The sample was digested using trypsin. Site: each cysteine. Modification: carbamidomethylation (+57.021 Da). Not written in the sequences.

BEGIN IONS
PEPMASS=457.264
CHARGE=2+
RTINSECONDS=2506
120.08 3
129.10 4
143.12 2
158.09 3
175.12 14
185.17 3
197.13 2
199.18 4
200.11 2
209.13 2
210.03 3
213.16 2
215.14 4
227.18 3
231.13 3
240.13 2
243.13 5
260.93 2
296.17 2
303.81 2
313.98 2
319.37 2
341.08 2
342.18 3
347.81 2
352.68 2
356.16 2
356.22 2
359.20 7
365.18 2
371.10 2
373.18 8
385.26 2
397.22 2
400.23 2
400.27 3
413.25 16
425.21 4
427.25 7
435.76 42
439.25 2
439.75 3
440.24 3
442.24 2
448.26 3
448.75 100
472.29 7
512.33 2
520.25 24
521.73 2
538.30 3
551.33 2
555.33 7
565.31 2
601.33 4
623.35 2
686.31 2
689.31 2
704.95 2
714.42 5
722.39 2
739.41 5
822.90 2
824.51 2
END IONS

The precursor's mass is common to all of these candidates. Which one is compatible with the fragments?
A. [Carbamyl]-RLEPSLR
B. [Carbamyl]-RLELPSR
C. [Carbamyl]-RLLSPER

B: [Carbamyl]-RLELPSR. Matched b and y ions: 7 for A, 9 for B and 5 for C.

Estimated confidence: probable
Ions assigned:
m/z 158.09: y1-NH3
m/z 175.12: y1
m/z 200.11: b1
m/z 215.14: int(LE-CO)
m/z 243.13: int(LE)
m/z 296.17: b2-NH3
m/z 342.18: y3-NH3
m/z 356.22: int(LEL)
m/z 359.20: y3
m/z 425.21: b3-NH3
m/z 442.24: b3
m/z 448.26: precursor-H2O^2
m/z 448.75: precursor-NH3^2
m/z 472.29: y4
m/z 538.30: b4-NH3
m/z 555.33: b4
m/z 601.33: y5
m/z 714.42: y6
m/z 722.39: b6-NH3
m/z 739.41: b6